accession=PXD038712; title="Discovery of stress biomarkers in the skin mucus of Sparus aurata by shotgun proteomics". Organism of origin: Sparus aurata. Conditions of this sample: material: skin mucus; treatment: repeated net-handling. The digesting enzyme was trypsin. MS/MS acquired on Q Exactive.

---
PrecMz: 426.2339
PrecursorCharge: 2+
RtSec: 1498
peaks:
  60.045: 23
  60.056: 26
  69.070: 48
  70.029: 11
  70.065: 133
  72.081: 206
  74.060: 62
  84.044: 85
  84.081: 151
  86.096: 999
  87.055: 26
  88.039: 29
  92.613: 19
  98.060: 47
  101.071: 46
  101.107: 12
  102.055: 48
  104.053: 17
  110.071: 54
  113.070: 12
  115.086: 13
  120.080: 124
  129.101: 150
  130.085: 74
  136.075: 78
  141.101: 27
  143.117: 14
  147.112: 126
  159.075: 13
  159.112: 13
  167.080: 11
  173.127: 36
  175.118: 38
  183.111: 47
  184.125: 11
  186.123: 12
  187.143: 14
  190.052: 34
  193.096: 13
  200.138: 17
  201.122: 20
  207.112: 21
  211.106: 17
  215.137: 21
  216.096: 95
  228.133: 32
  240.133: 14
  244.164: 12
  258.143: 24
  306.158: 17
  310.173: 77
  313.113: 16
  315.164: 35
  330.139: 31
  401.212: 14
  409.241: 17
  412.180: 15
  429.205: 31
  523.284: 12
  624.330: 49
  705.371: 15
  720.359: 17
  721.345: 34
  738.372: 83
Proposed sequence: INTNVYK (confidence 99%)
Modified residues: none
Monoisotopic mass: 850.4549 Da
Matched intensity: 67%
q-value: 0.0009
Neutral mass: 850.453 Da
Order not fixed by the main ion series: none
Peak assignments: 72.08 (immonium V) | 74.06 (immonium T) | 84.08 (immonium K-NH3) | 86.10 (immonium L/I) | 87.06 (immonium N) | 101.11 (immonium K) | 129.10 (y1-H2O) | 130.09 (y1-NH3) | 136.08 (immonium Y) | 147.11 (y1) | 200.14 (a2) | 211.11 (b2-NH3) | 216.10 (int NT) | 228.13 (b2) | 310.17 (y2) | 315.16 (int TNV) | 330.14 (int NTN) | 409.24 (y3) | 429.21 (int NTNV) | 523.28 (y4) | 624.33 (y5) | 720.36 (y6-H2O) | 721.35 (y6-NH3) | 738.37 (y6)